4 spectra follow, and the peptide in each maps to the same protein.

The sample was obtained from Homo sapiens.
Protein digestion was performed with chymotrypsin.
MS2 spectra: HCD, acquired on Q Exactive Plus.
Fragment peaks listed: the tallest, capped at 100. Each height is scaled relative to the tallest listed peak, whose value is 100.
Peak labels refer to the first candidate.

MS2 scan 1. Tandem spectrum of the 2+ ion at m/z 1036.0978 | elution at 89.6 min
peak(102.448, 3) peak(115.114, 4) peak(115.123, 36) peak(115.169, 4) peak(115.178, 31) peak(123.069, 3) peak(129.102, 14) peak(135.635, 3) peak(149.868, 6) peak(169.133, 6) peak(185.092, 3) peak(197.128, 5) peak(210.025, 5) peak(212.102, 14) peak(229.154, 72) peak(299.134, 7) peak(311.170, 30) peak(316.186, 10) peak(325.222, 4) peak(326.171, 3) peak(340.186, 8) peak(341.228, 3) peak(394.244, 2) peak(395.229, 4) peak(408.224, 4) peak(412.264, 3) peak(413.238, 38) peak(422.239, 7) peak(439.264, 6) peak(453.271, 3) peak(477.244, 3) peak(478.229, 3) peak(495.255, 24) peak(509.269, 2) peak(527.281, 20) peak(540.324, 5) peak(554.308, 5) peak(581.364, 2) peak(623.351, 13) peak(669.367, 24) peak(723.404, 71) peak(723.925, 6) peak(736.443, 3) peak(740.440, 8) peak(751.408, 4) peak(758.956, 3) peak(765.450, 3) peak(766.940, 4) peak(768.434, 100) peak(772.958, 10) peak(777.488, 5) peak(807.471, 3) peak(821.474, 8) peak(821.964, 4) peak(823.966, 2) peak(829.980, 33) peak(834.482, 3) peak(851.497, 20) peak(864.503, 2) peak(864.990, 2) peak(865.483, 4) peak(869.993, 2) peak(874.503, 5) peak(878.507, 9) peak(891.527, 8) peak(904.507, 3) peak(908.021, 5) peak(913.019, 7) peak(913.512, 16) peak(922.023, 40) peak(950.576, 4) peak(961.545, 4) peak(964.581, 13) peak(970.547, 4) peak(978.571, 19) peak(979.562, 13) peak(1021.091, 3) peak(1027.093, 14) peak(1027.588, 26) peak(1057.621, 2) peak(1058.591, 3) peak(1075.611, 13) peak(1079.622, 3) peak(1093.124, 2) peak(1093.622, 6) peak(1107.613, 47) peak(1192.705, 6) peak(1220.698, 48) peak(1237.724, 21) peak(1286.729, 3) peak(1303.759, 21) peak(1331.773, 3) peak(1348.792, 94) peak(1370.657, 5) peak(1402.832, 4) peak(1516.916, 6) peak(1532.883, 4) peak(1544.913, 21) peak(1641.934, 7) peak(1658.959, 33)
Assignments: 229.154 -> y2, 316.186 -> y3, 413.238 -> y4, 527.281 -> y5, 723.404 -> y7, 851.497 -> y8, 964.581 -> y9, 1093.622 -> y10, 1303.759 -> y12, 1402.832 -> y13, 341.228 -> b3, 412.264 -> b4, 540.324 -> b5, 669.367 -> b6, 768.434 -> b7, 865.483 -> b8, 978.571 -> b9, 1107.613 -> b10, 554.308 -> b10^2, 1220.698 -> b11, 1348.792 -> b12, 1544.913 -> b14, 772.958 -> b14^2, 1658.959 -> b15, 829.980 -> b15^2, 878.507 -> b16^2, 922.023 -> b17^2, 970.547 -> b18^2, 395.229 -> y4-H2O, 509.269 -> y5-H2O, 1075.611 -> y10-H2O, 1286.729 -> y12-NH3, 751.408 -> b7-NH3, 961.545 -> b9-NH3, 1331.773 -> b12-NH3, 1641.934 -> b15-NH3, 821.474 -> b15-NH3^2, 869.993 -> b16-NH3^2, 913.019 -> b17-H2O^2, 913.512 -> b17-NH3^2, 740.440 -> a7, 950.576 -> a9, 1079.622 -> a10, 1192.705 -> a11, 1516.916 -> a14, 1027.093 -> prec-H2O^2, 1027.588 -> prec-NH3^2, 169.133 -> internal VP-CO, 185.092 -> internal PS, 197.128 -> internal VP, 212.102 -> internal NP, 299.134 -> internal NPS, 311.170 -> internal PVN, 325.222 -> internal KPV, 326.171 -> internal EVP, 340.186 -> internal PIE, 408.224 -> internal PVNP, 439.264 -> internal KPVN, 453.271 -> internal PIEI, 495.255 -> internal PVNPS, 581.364 -> internal PIEIK
Interpretation: RIAAQEVPIEIKPVNPSPL [firm, 99%]

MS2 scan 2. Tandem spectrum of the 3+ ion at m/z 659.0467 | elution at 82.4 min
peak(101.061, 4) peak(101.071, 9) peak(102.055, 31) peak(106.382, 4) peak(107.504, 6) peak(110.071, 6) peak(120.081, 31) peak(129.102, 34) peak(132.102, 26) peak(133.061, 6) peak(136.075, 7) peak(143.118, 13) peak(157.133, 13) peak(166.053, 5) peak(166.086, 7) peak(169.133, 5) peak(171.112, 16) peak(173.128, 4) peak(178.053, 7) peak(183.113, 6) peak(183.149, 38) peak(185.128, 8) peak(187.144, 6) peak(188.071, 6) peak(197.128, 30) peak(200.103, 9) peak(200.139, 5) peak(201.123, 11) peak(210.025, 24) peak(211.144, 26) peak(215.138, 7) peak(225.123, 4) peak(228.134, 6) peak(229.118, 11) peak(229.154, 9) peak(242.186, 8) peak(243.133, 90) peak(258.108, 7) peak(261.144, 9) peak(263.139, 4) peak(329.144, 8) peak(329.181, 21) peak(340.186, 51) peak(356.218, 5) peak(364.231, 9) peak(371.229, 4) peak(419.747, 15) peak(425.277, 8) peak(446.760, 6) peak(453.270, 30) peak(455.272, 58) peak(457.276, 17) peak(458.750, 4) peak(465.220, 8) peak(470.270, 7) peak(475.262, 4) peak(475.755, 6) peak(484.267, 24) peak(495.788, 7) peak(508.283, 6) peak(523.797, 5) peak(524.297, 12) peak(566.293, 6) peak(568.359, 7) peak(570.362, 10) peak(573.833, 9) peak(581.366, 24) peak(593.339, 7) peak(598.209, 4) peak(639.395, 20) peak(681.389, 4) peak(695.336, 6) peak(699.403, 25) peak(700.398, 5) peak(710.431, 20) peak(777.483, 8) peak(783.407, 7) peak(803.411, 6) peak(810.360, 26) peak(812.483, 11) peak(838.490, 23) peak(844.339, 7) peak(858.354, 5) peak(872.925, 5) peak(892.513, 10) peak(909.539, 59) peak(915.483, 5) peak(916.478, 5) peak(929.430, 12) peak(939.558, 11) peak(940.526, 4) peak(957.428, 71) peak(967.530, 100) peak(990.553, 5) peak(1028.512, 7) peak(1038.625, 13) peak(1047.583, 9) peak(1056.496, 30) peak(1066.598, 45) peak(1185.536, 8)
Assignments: 133.061 -> y1, 329.181 -> y3, 457.276 -> y4, 570.362 -> y5, 699.403 -> y6, 812.483 -> y7, 909.539 -> y8, 185.128 -> b2, 455.272 -> b4, 568.359 -> b5, 639.395 -> b6, 710.431 -> b7, 838.490 -> b8, 419.747 -> b8^2, 967.530 -> b9, 484.267 -> b9^2, 1066.598 -> b10, 681.389 -> y6-H2O, 892.513 -> y8-NH3, 446.760 -> y8-NH3^2, 475.262 -> b9-H2O^2, 475.755 -> b9-NH3^2, 157.133 -> a2, 329.144 -> internal AQE, 340.186 -> internal PIE, 356.218 -> internal IEI, 371.229 -> internal EIK, 453.270 -> internal PIEI, 581.366 -> internal PIEIK, 101.071 -> imm Q, 102.055 -> imm E
Interpretation: ALNRIAAQEVPIEIKPVN [firm, 99%]

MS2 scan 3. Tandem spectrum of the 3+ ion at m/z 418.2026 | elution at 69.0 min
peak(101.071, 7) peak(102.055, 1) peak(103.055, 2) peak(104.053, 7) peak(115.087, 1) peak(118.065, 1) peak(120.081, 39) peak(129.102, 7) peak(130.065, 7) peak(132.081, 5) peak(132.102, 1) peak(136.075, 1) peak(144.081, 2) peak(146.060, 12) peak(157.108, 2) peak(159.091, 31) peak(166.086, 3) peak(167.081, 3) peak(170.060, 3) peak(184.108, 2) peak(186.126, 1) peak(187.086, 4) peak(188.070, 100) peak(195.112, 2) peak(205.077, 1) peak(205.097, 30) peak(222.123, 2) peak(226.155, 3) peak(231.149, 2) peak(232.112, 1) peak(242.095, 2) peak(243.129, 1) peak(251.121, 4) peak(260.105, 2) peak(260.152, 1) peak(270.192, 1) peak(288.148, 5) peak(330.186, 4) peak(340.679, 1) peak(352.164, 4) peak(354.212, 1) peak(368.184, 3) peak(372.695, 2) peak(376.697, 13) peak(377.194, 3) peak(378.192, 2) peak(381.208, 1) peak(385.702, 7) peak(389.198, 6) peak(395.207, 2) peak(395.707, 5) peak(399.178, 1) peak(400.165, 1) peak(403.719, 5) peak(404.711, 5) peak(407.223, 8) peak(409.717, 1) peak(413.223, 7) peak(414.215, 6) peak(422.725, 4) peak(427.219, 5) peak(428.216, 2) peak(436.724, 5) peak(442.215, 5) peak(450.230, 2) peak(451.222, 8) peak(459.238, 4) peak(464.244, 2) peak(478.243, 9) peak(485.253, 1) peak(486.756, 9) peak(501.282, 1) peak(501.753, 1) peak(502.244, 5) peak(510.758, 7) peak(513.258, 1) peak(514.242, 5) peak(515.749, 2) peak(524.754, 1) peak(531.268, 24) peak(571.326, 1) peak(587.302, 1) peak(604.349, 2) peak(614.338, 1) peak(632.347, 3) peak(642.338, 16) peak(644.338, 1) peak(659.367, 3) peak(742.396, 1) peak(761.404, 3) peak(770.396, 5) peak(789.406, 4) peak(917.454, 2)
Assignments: 205.097 -> y1, 352.164 -> y2, 288.148 -> b2, 514.242 -> b4, 642.338 -> b5, 770.396 -> b6, 385.702 -> b6^2, 451.222 -> b7^2, 524.754 -> b8^2, 187.086 -> y1-H2O, 399.178 -> b3-H2O, 400.165 -> b3-NH3, 376.697 -> b6-H2O^2, 442.215 -> b7-H2O^2, 515.749 -> b8-H2O^2, 260.152 -> a2, 389.198 -> a3, 614.338 -> a5, 742.396 -> a6, 354.212 -> internal PKQ, 485.253 -> internal PKQM, 101.071 -> imm Q, 102.055 -> imm E, 104.053 -> imm M, 120.081 -> imm F, 159.091 -> imm W
Interpretation: RMEPKQMFW [firm, 99%]

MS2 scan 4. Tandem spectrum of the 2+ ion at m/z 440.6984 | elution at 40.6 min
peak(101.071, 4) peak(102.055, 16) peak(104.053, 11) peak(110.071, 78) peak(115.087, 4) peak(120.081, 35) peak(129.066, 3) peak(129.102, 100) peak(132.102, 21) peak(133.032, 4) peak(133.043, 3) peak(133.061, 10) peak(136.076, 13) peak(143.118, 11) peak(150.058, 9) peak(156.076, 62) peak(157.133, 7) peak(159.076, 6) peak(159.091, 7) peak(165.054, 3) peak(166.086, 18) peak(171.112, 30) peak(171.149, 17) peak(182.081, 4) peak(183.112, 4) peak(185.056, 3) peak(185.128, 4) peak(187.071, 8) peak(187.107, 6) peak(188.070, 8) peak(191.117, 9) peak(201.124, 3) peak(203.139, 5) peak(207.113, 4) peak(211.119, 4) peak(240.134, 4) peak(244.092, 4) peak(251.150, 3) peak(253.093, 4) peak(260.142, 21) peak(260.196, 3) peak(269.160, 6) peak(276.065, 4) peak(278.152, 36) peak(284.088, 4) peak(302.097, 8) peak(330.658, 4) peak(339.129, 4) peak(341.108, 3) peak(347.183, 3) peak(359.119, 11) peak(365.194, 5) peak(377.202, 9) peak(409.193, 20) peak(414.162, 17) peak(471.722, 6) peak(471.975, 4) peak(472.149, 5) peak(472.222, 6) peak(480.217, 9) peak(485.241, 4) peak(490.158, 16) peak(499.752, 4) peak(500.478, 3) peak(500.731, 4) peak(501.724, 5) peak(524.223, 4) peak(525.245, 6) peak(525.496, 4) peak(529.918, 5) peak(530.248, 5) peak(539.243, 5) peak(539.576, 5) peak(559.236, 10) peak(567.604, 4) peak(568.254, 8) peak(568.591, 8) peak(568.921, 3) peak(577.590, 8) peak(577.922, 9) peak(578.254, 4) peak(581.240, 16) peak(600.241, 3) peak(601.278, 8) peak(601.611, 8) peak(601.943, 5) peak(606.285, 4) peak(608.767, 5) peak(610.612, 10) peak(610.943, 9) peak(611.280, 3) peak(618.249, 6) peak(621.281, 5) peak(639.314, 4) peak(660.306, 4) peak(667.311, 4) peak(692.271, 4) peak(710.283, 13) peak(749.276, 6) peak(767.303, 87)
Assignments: 150.058 -> y1, 278.152 -> y2, 409.193 -> y3, 524.223 -> y4, 581.240 -> y5, 710.283 -> y6, 767.303 -> y7, 171.112 -> b2, 260.142 -> y2-H2O, 692.271 -> y6-H2O, 143.118 -> a2, 244.092 -> internal GEG, 284.088 -> internal EGD-H2O, 302.097 -> internal EGD, 359.119 -> internal GEGD, 102.055 -> imm E, 104.053 -> imm M
Interpretation: IGEGDMKM [firm, 99%]

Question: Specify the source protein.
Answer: Acyl-coenzyme A thioesterase 8 (ACOT8, O14734).

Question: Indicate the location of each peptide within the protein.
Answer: ALNRIAAQEVPIEIKPVN (174-191), RIAAQEVPIEIKPVNPSPL (177-195), RMEPKQMFW (200-208), IGEGDMKM (215-222).

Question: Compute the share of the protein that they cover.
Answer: They account for 39 of the protein's 319 residues (12%).